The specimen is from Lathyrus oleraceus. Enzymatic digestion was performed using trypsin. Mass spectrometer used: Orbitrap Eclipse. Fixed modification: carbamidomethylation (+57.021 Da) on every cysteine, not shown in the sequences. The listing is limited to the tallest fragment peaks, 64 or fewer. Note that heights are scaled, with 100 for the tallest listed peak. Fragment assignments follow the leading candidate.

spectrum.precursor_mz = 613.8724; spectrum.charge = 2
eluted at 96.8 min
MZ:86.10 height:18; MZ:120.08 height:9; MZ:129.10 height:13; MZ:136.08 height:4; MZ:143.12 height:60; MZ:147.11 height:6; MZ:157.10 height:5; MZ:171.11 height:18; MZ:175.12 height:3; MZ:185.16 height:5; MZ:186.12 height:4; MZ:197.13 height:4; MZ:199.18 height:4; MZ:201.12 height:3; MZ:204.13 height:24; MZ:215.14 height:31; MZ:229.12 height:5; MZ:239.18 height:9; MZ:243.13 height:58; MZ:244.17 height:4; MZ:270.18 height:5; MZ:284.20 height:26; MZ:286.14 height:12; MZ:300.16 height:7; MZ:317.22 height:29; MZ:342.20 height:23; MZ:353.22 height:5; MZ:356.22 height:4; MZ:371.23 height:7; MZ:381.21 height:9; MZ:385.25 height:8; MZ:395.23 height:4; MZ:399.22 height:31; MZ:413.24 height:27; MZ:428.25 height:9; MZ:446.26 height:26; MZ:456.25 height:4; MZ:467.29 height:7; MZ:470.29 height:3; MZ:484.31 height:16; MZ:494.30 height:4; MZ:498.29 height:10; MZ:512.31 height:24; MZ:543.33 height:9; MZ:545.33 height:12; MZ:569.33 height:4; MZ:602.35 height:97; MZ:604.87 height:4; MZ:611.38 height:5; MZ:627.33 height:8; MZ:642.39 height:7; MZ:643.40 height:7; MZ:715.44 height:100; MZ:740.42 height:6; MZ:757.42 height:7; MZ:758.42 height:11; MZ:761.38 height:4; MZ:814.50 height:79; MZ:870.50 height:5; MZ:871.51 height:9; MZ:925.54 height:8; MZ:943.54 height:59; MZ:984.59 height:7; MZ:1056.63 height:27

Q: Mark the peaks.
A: immonium L/I = 86.10; y1-H2O = 129.10; a2 = 143.12; y1 = 147.11; int GV = 157.10; b2 = 171.11; y2-H2O = 186.12; int EV-CO = 201.12; y2 = 204.13; int LE-CO = 215.14; int EV = 229.12; int LE = 243.13; int VIG = 270.18; b3 = 284.20; int GVE = 286.14; int EIG = 300.16; y3 = 317.22; int LEV = 342.20; int ILE = 356.22; a4 = 385.25; b4-H2O = 395.23; int EVIG = 399.22; b4 = 413.24; y4-H2O = 428.25; y4 = 446.26; a5 = 484.31; b5-H2O = 494.30; b5 = 512.31; y5 = 545.33; y6 = 602.35; p-H2O 2+ = 604.87; y7 = 715.44; y8 = 814.50; y9-H2O = 925.54; y9 = 943.54; y10 = 1056.63

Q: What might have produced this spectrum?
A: {"GILEVIGVEIGK": "confident"}

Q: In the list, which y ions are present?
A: y1, y2, y3, y4, y5, y6, y7, y8, y9 and y10.

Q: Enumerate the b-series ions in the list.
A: b2, b3, b4 and b5.